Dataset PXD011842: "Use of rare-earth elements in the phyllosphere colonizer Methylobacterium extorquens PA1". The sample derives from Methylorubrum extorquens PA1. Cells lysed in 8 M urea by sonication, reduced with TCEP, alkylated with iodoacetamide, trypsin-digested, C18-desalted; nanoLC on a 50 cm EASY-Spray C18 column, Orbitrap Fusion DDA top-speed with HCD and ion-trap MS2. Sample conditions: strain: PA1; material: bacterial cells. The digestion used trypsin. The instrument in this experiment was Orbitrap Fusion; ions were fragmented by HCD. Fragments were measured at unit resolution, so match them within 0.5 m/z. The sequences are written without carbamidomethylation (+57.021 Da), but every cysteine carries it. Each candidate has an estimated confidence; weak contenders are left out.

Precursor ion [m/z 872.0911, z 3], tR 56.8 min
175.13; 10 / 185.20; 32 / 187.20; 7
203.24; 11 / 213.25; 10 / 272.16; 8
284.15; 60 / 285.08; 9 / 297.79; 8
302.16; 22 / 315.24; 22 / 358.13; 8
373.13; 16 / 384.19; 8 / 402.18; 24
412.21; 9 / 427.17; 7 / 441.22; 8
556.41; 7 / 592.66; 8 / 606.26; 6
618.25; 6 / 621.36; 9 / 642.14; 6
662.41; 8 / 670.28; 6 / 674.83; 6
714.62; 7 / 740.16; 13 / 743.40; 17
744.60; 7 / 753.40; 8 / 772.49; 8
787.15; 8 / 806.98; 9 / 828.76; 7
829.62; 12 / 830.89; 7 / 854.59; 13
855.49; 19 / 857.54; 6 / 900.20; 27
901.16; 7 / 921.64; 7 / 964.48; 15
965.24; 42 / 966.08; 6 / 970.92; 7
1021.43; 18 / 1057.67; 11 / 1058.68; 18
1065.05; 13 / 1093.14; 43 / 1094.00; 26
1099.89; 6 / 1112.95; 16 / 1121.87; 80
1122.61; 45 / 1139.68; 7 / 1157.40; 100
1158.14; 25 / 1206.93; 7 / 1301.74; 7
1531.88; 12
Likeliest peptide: DSVAGGSIESVEATEAETPPENLRR - 0.90
Molecular formula: C107H176N32O44
Precursor error: -0.1 ppm
Cleavages seen: 9 of 24
Precursor neutral mass: 2613.251 Da
Order not fixed by the main ion series: D1-S2, G6-S7, I8-E9, S10-V11, E12-T18, P19-R24
Ion assignments: y1 175.13; b2-H2O 185.20; b2 203.24; b3-H2O 284.15; b3 302.16; b4 373.13; a5 402.18; b5-H2O 412.21; y3-NH3 427.17; y7++ 441.22; b16-H2O++ 743.40; y14++ 806.98; y16++ 900.20; y18++ 1021.43; y20++ 1093.14; y21++ 1121.87; y22++ 1157.40; y23++ 1206.93